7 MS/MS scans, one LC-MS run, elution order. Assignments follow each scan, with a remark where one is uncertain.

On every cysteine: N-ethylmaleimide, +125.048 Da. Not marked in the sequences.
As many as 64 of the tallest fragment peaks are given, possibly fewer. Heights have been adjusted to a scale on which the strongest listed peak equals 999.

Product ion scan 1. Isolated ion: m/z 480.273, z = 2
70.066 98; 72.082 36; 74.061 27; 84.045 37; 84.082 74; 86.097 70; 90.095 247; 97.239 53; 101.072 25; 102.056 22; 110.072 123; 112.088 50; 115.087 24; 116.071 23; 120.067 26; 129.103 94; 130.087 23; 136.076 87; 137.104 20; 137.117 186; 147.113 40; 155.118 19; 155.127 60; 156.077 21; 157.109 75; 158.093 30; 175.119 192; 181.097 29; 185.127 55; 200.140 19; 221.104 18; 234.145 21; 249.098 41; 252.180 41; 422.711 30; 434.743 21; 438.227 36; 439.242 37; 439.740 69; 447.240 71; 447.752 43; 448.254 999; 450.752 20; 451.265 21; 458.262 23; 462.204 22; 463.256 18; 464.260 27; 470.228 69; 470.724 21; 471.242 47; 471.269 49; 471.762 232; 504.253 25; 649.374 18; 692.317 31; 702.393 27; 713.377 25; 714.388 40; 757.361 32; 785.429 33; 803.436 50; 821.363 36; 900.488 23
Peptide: RTVVGSNAR
Confidence: probable, 90%
Modified residues: none
Elemental formula: C38H70N16O13
Calculated mass: 958.5308 Da
Neutral mass: 958.531 Da
Peaks accounted for: [(175.119, "y1"), (447.240, "y4"), (504.253, "y5"), (702.393, "y7"), (803.436, "y8"), (714.388, "b7"), (785.429, "b8"), (157.109, "y1-H2O"), (158.093, "y1-NH3"), (471.269, "parent-H2O^2+"), (471.762, "parent-NH3^2+"), (72.082, "imm V"), (74.061, "imm T"), (112.088, "imm R-NH3")]

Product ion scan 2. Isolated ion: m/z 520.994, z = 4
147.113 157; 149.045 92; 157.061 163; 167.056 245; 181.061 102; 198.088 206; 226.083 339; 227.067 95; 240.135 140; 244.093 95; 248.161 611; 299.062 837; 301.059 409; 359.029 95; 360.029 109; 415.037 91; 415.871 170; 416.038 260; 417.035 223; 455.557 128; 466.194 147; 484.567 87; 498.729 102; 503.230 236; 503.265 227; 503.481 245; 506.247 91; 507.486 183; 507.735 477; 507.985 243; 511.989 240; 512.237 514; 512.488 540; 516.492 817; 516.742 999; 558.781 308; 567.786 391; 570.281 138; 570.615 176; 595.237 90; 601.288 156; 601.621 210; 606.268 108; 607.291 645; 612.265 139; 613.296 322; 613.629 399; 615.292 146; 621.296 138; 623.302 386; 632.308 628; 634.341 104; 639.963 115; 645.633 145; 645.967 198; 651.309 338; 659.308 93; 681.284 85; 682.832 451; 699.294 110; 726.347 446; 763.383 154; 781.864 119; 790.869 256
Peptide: unassigned
Neutral mass: 2079.947 Da

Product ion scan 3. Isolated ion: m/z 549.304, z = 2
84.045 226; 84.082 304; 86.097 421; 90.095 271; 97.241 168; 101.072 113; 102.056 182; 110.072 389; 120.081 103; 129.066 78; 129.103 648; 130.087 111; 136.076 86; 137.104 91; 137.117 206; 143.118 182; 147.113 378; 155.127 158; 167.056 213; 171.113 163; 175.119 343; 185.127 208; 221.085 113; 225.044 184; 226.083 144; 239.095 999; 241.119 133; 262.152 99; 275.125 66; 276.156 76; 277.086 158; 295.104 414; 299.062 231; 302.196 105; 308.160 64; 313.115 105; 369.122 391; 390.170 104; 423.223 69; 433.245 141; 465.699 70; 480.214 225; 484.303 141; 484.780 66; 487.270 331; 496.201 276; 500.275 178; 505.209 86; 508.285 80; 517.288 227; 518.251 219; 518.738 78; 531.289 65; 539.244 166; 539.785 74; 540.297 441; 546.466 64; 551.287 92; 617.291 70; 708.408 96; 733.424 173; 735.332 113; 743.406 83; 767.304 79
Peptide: not identified
Neutral mass: 1096.593 Da

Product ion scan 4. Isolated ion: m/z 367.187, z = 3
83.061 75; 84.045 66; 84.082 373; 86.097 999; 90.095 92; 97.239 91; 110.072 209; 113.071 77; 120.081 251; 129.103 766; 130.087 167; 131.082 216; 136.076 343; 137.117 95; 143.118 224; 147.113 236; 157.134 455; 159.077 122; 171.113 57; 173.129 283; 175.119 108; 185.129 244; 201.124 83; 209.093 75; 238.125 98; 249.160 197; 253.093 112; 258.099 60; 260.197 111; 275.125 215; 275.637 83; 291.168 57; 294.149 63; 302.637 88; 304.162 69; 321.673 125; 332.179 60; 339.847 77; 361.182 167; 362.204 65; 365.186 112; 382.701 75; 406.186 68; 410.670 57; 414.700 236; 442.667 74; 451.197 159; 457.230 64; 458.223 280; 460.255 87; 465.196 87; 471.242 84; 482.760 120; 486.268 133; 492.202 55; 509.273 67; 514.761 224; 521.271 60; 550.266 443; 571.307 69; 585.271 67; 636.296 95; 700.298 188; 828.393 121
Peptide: ASIKDGYAM[Oxidation]K
Confidence: confident, 99%
Modified residues: oxidation on M9
Elemental formula: C47H78N12O16S
Calculated mass: 1098.5379 Da
Neutral mass: 1098.539 Da
Peaks accounted for: [(147.113, "y1"), (294.149, "y2"), (365.186, "y3"), (585.271, "y5"), (700.298, "y6"), (828.393, "y7"), (414.700, "y7^2+"), (471.242, "y8^2+"), (514.761, "y9^2+"), (159.077, "b2"), (129.103, "y1-H2O"), (130.087, "y1-NH3"), (521.271, "y5-CH4SO"), (636.296, "y6-CH4SO"), (382.701, "y7-CH4SO^2+"), (406.186, "y7-NH3^2+"), (482.760, "y9-CH4SO^2+"), (131.082, "a2"), (361.182, "parent-H2O^3+"), (84.082, "imm K-NH3"), (86.097, "imm L/I"), (136.076, "imm Y")]

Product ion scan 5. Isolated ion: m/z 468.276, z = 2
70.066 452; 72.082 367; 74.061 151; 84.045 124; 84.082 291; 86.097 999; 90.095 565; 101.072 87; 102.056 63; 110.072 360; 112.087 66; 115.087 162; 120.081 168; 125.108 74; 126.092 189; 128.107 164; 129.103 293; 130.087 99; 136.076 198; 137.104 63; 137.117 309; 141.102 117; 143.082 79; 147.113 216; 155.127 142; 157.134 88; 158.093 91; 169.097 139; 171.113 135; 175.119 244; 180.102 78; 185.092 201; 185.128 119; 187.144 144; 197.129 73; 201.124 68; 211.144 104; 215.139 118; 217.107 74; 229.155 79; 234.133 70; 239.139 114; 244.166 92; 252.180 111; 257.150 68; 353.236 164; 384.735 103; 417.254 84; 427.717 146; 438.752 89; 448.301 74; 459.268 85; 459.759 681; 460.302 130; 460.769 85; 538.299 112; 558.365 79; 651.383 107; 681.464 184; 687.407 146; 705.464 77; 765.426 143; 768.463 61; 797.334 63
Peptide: unidentified
Neutral mass: 934.537 Da

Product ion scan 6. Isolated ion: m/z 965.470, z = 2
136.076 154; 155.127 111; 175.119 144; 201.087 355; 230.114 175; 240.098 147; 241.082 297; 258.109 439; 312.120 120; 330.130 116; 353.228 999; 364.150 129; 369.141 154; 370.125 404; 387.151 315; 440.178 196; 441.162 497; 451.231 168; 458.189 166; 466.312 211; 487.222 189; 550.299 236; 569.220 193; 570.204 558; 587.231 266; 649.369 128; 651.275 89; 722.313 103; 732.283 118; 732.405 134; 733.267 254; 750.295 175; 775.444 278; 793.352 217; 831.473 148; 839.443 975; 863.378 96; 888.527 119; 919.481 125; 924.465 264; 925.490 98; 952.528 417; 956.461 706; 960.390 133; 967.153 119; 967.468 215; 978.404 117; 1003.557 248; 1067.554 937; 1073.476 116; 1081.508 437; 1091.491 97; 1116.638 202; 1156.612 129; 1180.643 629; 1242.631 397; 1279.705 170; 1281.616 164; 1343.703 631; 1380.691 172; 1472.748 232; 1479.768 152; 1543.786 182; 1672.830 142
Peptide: no peptide assigned
Neutral mass: 1928.925 Da

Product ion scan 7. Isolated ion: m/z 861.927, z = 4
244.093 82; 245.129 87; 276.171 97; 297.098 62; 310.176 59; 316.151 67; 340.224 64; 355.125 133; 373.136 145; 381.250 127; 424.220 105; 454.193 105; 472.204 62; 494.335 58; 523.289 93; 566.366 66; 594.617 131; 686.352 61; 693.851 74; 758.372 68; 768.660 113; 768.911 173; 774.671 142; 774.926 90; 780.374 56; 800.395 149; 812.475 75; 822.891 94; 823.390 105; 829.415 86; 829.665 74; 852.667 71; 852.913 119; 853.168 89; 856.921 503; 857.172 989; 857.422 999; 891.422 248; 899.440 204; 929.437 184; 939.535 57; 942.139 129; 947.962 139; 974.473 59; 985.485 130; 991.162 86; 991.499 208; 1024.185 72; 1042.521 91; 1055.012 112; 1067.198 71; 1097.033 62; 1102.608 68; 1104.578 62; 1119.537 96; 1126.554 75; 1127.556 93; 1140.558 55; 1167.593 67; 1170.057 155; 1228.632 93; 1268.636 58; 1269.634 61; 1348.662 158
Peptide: unidentified
Neutral mass: 3443.679 Da

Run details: The sample was prepared from Drosophila melanogaster. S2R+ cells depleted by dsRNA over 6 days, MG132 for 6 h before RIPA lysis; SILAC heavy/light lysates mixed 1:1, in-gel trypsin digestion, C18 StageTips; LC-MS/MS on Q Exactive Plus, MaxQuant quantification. Recorded for this sample: strain: S2R+; material: cells; silac mix: Hakai knockdown (heavy) vs lacZ control knockdown (light), forward. Protease: trypsin. MS2 spectra: HCD, acquired on Q Exactive Plus.